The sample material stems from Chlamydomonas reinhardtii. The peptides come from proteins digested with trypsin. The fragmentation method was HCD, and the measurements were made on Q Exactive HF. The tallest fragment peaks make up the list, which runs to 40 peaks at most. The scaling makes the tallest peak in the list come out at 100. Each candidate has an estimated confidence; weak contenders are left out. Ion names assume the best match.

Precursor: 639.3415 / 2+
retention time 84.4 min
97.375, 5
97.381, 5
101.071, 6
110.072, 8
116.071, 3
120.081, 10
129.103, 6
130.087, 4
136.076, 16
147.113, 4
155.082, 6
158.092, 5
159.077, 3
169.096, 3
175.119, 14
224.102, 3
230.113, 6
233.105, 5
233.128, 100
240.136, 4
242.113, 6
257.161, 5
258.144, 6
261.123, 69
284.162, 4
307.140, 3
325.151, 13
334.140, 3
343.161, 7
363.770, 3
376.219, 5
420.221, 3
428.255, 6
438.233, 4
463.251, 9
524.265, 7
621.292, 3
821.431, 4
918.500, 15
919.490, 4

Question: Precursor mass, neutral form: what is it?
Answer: 1276.668 Da. Working: subtract the proton mass 1.00728 from the m/z, then multiply by 2.

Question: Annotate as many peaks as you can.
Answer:
233.128,a(2)
261.123,b(2)
136.076,imm. Y
463.251,y(4)
343.161,PGST internal
258.144,y(2)-NH3
155.082,PG internal
230.113,TQ internal
101.071,imm. Q
129.103,y(1)-H2O
242.113,PGS internal
376.219,y(3)
257.161,y(2)-H2O
147.113,y(1)
821.431,y(8)
130.087,y(1)-NH3
224.102,PGS-H2O internal

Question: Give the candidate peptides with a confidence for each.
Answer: PYVPGSTISTQK
ID confidence: 99%

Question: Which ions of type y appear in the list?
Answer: y1, y3, y4 and y8.

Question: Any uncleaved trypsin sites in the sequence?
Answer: No site was missed.

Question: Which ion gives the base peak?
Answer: Identity of m/z 233.128: a(2) - the first 2 residues (PY), charge 1+, minus CO.